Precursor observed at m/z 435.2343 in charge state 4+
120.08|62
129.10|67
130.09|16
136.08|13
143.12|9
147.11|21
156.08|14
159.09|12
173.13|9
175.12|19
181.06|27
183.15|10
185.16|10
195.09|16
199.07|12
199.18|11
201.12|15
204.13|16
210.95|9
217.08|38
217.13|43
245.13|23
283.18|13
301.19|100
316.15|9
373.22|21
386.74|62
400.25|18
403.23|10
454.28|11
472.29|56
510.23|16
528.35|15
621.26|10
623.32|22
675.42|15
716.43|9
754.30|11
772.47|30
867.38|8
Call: DEGHLSDIVPFKVPGK
Certainty: 0.99
Formula: C79H124N20O24; Precursor mass error: -0.9 ppm; Intensity explained: 76%; Bond coverage: 9 of 15; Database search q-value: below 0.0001; Species: Mus musculus; Precursor neutral mass: 1736.908 Da; Cleavage: one end was not made by the enzyme; Order not shown by the fragments: D1-D7
Peak identities: 301.19 = y3, 129.10 = y1-H2O, 120.08 = imm(F), 386.74 = y7^2+, 472.29 = internal VPFK, 217.13 = internal PF-CO, 217.08 = a2, 772.47 = y7, 245.13 = internal PF, 147.11 = y1, 373.22 = internal PFK, 400.25 = y4, 204.13 = y2, 130.09 = y1-NH3, 195.09 = internal GH, 675.42 = y6, 201.12 = internal LS, 528.35 = y5, 283.18 = y3-H2O, 754.30 = b7, 621.26 = b6-H2O, 173.13 = internal LS-CO, 316.15 = internal LSD, 867.38 = b8

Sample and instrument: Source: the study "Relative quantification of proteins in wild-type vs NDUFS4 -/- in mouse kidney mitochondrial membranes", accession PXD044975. In terms of species, the sample is from Mus musculus. The sample: material: kidney mitochondrial membranes; genotype: wild type; health: healthy; time: age 4-5 weeks. The proteins were cleaved with trypsin. For these measurements the instrument was Q Exactive HF and fragmentation was done by HCD.